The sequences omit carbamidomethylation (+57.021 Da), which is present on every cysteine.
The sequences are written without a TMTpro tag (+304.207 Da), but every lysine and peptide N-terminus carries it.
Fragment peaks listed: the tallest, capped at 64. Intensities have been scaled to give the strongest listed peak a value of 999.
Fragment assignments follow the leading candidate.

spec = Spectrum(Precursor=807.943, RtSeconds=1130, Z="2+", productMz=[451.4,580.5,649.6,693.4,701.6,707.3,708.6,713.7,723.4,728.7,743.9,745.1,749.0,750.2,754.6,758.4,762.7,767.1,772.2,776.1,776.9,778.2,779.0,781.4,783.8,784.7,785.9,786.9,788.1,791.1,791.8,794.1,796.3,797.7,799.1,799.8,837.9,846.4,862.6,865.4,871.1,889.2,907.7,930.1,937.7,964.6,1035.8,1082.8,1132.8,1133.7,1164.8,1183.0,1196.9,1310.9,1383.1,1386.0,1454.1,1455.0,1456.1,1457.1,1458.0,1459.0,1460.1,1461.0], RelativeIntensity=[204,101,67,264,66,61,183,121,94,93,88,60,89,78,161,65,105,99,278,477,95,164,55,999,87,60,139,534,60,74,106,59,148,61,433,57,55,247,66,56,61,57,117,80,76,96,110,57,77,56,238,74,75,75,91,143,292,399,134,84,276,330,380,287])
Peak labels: 451.4 is y1 | 580.5 is y2 | 708.6 is y3 | 1082.8 is y6 | 1196.9 is y8 | 693.4 is b5 | 907.7 is b7 | 1035.8 is b8 | 1164.8 is b9 | 799.1 is precursor-H2O++
Peptide: GGGGCLTQEK
Confidence: strong
Elemental formula: C55[13C]14H117N15[15N]4O22S
Calculated monoisotopic mass: 1613.8692 Da
Explained intensity: 18%
Protein: Ribose-5-phosphate isomerase (RPIA, P49247)
Protein positions: 174-183

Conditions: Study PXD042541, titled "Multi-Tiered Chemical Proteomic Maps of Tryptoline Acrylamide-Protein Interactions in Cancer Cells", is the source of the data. The biological material was derived from Homo sapiens. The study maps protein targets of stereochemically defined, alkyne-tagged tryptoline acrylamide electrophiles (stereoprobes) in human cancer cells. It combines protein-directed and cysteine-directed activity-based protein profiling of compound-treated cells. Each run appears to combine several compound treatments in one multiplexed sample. The sample: strain: Ramos; material: cells. Digestion of the proteins employed trypsin. Precursor fragmentation: CID. Low-resolution MS/MS; allow 0.5 m/z on fragment masses.